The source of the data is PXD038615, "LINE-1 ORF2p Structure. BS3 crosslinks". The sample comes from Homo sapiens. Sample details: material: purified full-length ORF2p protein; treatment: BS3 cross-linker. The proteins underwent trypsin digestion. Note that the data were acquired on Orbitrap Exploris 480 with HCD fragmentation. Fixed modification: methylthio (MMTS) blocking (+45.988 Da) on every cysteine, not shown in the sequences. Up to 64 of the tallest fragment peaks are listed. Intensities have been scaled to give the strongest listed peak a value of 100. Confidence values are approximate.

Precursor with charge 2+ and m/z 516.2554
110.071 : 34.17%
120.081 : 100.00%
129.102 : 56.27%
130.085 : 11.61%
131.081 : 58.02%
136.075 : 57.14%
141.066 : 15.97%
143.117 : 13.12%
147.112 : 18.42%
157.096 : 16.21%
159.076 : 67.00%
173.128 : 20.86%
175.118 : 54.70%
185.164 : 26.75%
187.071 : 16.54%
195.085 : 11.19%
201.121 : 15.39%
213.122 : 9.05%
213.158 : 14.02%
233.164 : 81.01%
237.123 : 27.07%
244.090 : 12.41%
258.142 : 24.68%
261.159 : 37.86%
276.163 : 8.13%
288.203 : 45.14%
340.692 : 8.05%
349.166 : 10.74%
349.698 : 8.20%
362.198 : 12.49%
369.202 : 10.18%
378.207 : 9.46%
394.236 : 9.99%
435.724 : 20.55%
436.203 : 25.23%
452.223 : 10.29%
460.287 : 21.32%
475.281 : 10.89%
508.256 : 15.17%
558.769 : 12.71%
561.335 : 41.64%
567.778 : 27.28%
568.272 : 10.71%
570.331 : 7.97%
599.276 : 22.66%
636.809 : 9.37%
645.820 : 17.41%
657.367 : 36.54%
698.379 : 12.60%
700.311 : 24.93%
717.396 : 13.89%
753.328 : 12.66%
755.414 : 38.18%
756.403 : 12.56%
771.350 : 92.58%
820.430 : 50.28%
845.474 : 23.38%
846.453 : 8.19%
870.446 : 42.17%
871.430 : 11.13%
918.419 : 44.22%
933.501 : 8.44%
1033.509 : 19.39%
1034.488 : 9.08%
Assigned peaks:
| m/z | ion |
|---|---|
| 147.112 | y1 +K |
| 436.203 | y4 +SSD |
| 700.311 | y6 +TY |
| 771.350 | y7 +A |
| 918.419 | y8 +F |
| 261.159 | b2 +IF |
| 129.102 | y1-H2O |
| 130.085 | y1-NH3 |
| 233.164 | a2 |
| 120.081 | F immonium |
| 136.075 | Y immonium |
Call: IFATYSSDK
Reliability: 99%
Mods: none
Mass error: -0.9 ppm
Cleavages seen: 5 of 8
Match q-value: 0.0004
Protein's organism: Homo sapiens
Order taken from the database: T4-Y5, S6-D8